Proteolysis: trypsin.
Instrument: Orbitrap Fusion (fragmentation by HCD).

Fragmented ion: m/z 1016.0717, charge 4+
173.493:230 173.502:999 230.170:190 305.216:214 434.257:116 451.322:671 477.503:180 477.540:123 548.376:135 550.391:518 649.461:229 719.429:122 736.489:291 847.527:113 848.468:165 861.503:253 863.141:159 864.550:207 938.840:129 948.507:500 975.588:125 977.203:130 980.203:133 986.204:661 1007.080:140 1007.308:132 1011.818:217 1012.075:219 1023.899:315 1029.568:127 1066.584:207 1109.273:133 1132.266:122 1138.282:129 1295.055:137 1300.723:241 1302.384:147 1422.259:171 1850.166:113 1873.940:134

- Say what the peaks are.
  305.216 is tag ion | 434.257 is b1 | 451.322 is y1 | 550.391 is y2 | 649.461 is y3 | 719.429 is b7++ | 736.489 is y4 | 847.527 is y5-NH3 | 848.468 is b9++ | 864.550 is y5 | 948.507 is b11++ | 975.588 is y6-NH3 | 986.204 is b17+++ | 1011.818 is precursor-NH3++++ | 1012.075 is precursor-NH3++++ isotope | 1023.899 is b18+++ | 1066.584 is b19+++ | 1109.273 is b20+++ | 1138.282 is b21+++ | 1422.259 is b16++

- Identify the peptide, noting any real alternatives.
    [TMTpro]-ESLK[TMTpro]ELEEEEAEK[TMTpro]EEQLLQQSVVK[TMTpro] (99%)

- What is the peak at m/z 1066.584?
  It is b19+++ at m/z 1066.584: the first 19 residues (ESLKELEEEEAEKEEQLLQ), charge 3+.